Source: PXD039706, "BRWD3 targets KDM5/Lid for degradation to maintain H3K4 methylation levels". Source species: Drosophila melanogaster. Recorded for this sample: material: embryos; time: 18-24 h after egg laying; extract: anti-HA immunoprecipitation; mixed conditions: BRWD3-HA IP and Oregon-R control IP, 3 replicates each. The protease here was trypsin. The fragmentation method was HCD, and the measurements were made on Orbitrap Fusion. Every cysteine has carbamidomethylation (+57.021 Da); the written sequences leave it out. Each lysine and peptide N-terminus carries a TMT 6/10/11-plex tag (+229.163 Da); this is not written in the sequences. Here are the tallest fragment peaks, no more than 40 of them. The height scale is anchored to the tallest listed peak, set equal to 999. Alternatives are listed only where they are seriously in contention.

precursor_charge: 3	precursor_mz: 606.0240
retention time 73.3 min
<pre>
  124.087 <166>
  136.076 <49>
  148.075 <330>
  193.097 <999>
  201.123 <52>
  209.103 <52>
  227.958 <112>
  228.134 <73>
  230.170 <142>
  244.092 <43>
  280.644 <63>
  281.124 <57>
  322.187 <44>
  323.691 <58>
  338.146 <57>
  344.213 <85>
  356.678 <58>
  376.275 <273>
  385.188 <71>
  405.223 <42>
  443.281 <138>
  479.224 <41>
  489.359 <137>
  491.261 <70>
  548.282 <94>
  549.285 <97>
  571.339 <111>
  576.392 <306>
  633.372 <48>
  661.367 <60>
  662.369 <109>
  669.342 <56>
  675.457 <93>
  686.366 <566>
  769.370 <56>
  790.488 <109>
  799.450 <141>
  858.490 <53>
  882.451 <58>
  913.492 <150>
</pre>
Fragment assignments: y1 +K 376.275, y2 +L 489.359, y3 +S 576.392, y4 +V 675.457, y5 +D 790.488, b1 +N 344.213, b2 +V 443.281, b3 +Q 571.339, b4 +D 686.366, b5 +L 799.450, b6 +N 913.492, b4-NH3 669.342, int(SL) 201.123, int(VQ) 228.134, int(QD) 244.092, whole tag 230.170
Plausible peptides:
1) NVQDLNLDVSLK, 0.99
PTMs: only the fixed ones | Elemental formula: C74[13C]8H140N18[15N]2O25 | Monoisotopic mass: 1815.0508 Da | Matched intensity: 47% | Neutral mass: 1815.050 Da | Order taken from the database: none